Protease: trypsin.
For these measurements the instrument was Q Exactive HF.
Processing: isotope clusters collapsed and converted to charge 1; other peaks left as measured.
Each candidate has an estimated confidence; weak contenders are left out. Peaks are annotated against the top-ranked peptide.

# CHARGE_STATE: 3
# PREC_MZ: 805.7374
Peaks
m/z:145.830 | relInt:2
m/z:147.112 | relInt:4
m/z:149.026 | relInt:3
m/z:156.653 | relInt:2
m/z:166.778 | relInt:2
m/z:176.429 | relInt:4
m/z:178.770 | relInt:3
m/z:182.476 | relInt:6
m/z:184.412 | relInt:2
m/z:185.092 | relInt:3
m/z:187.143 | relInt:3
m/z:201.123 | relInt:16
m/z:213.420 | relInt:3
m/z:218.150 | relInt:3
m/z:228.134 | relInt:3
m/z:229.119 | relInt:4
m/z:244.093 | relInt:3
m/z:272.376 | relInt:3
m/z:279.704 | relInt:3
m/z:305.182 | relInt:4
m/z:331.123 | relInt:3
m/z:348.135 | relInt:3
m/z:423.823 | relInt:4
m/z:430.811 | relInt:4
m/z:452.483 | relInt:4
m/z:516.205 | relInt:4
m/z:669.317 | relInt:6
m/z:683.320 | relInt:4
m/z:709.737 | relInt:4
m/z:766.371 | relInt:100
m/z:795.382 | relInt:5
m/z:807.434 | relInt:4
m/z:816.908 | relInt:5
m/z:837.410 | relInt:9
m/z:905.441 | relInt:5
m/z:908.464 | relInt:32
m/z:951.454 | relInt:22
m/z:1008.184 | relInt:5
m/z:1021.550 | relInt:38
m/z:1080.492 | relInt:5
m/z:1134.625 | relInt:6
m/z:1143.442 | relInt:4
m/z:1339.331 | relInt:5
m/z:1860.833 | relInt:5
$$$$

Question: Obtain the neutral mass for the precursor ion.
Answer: 2414.190 Da, found by subtracting 1.00728 from the m/z and multiplying the difference by 3.

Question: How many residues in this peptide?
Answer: Number of residues: 23.

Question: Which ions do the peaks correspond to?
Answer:
y1: 147.11
y2: 218.15
y3: 305.18
y7: 669.32
y8: 766.37
y9: 837.41
y10: 951.45
y11: 1080.49
b2: 229.12
b7: 795.38
b8: 908.46
b9: 1021.55
b10: 1134.63
b15-NH3^2: 816.91
a2: 201.12
int(PS): 185.09
int(NE): 244.09
int(SNE): 331.12

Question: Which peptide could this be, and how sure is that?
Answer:
1. DIMQHLGLILSNENAPSGGYSAK: 99%

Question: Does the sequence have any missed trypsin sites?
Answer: It has none.

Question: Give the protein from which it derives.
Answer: human endogenous retrovirus K endopeptidase (gag, Q61213), residues 764 to 786.

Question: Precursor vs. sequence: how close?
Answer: Error in ppm: +0.1 (calculated m/z 805.7373).